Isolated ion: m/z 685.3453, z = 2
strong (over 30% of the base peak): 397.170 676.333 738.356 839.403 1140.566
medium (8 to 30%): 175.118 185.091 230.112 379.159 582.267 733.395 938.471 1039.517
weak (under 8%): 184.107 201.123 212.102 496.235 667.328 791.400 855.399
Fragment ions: 175.118 = y1, 201.123 = internal TV, 212.102 = b2-H2O, 230.112 = b2, 582.267 = y4, 676.333 = precursor-H2O²⁺, 738.356 = y6, 839.403 = y7, 938.471 = y8, 1039.517 = y9, 1140.566 = y10
Ranking:
#1 QTTTVTGVEMFR - almost certain, 99%
Elemental formula: C58H96N16O20S
Theoretical neutral mass: 1368.6708 Da
Explained intensity: 71%
Backbone bonds with an ion: 7 of 11
Observed mass: 1368.676 Da

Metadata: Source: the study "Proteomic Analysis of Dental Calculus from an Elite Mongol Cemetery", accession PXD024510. Experimental condition: organism: Homo sapiens; material: dental calculus (archaeological); extract: SP3 protein extraction, trypsin digest. Protease used: trypsin. MS used: Q Exactive.